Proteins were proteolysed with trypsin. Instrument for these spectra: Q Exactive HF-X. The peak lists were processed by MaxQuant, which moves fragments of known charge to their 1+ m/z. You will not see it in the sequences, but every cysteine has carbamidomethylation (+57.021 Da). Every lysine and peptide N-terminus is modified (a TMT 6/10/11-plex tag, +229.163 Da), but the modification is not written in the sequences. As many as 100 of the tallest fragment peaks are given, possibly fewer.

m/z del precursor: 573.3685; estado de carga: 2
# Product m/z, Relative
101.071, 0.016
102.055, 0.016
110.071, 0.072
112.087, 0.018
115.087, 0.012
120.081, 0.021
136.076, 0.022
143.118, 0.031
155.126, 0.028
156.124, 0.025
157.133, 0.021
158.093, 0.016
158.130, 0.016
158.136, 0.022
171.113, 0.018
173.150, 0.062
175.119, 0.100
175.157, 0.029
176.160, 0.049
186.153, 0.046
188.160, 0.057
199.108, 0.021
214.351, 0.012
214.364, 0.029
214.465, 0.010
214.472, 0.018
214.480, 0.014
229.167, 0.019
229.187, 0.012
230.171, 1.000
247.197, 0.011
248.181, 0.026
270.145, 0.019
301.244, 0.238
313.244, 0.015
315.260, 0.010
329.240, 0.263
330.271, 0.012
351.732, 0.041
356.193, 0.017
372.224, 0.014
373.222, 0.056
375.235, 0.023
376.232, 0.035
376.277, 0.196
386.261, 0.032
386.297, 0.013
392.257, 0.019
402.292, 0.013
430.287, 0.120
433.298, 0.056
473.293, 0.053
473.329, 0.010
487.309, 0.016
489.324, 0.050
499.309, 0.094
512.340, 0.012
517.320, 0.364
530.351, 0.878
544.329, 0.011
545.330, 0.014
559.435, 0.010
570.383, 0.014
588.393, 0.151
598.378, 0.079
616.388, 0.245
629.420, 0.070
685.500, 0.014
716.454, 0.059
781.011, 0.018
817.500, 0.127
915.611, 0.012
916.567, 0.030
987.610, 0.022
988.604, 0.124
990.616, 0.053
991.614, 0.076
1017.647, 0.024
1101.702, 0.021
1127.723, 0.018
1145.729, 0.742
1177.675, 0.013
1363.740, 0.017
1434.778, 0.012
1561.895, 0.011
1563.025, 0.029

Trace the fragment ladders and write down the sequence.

The neutral mass of the precursor (m/z 573.3685, 2+) is 1144.722 Da.

The y-ion series, read from the C-terminus, with a start of 19.018 (water plus a proton):
y1 376.277: +357.259 = K(+229.16)
y2 433.298: +57.021 = G
y3 530.351: +97.053 = P
y4 629.420: +99.069 = V
y5 716.454: +87.034 = S
y6 817.500: +101.046 = T
Last y -> MH+ (whole peptide): 328.23 = V with the terminal +229.16

b-ion ladder, read starting at the N-terminus, from a single proton (1.007):
b1 329.240: +328.233 = V with the terminal +229.16
b2 430.287: +101.047 = T
b3 517.320: +87.033 = S
b4 616.388: +99.068 = V
From the last b ion to the whole peptide (MH+, less water): 511.33 = a gap (residues unknown)

The match is the peptide VTSVPGK. Its calculated mass is 1144.722 Da.

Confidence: confident, 98%
Fragment ions:
tag ion: 230.171
a1: 301.244
b1: 329.240
y1: 376.277
a2: 402.292
b2: 430.287
y2: 433.298
a3: 489.324
b3-H2O: 499.309
y3-H2O: 512.340
b3: 517.320
y3: 530.351
a4: 588.393
b4-H2O: 598.378
b4: 616.388
y4: 629.420
y5: 716.454
y6: 817.500
precursor: 1145.729